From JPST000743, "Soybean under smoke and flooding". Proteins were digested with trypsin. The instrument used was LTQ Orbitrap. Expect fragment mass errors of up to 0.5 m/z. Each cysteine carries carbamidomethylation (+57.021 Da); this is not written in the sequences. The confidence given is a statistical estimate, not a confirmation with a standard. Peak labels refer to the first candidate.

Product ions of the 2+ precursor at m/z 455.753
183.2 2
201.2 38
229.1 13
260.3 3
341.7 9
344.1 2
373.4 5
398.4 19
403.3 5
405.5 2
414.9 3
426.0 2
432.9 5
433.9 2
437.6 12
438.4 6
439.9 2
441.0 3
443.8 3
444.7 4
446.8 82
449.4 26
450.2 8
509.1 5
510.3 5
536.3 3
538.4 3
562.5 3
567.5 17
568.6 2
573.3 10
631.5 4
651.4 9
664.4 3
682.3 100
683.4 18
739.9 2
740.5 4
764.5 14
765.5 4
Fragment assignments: 201.2 -> a2 | 229.1 -> b2 | 260.3 -> y2 | 341.7 -> y6 2+ | 344.1 -> b3 | 373.4 -> y3 | 398.4 -> y7 2+ | 446.8 -> precursor-H2O 2+ | 538.4 -> b5 | 567.5 -> y5 | 568.6 -> y5 M+1 | 651.4 -> b6 | 664.4 -> y6-H2O | 682.3 -> y6 | 683.4 -> y6 M+1 | 764.5 -> b7 | 765.5 -> b7 M+1
Proposed peptides:
  DIDGHLLK (99%)
Molecular formula: C40H67N11O13; Monoisotopic mass: 909.4920 Da; Explained intensity: 74%; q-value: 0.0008; Measured neutral mass: 909.491 Da